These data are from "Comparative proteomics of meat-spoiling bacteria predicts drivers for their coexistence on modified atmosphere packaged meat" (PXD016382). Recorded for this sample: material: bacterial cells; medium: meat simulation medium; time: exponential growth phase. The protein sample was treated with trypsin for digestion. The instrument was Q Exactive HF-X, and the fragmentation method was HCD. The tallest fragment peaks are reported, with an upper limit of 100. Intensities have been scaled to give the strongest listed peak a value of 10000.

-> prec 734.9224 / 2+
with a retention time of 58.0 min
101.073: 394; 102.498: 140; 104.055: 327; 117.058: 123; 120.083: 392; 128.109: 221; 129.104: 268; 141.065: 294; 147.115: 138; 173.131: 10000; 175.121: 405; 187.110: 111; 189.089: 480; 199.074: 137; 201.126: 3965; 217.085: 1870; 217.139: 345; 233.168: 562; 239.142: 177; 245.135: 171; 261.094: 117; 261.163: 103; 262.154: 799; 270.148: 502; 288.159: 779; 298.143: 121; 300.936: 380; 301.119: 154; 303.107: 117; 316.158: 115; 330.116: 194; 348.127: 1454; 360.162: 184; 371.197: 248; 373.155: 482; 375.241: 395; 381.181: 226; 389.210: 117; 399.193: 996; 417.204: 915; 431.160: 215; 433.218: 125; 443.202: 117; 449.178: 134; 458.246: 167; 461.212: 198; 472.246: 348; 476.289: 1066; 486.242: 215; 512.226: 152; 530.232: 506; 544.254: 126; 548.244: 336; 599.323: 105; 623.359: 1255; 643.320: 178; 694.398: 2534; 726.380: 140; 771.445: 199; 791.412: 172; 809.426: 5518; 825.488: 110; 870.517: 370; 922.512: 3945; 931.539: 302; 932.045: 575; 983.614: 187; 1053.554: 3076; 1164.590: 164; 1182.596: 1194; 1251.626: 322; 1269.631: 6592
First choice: (-17.03)-QFNLLVERPELK
Match confidence: 0.90
Runners-up: none found
PTMs: cyclisation to pyroglutamate on the N-terminus
Calculated monoisotopic mass: 1467.8086 Da
Precursor error: +14.8 ppm
Matched intensity: 14%
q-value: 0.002
Stretches of unproven order: Q1-N3, E7-L11
What each peak is:
101.073,Q immonium
120.083,F immonium
129.104,y1-H2O+
147.115,y1+
373.155,b3+
458.246,a4+
486.242,b4+
599.323,b5+
771.445,y6+
809.426,b7-H2O+
870.517,y7+
Probably mixed in: TVSEMIDAFTISR, 2+, precursor 735.38. Ions: y1+ 175.121, b2+ 201.126, y2+ 262.154, b3+ 288.159, y3+ 375.241, b4+ 417.204, y4+ 476.289, b5+ 548.244, y5+ 623.359, y6+ 694.398, y8+ 922.512, y9+ 1053.554, y10+ 1182.596, y11+ 1269.631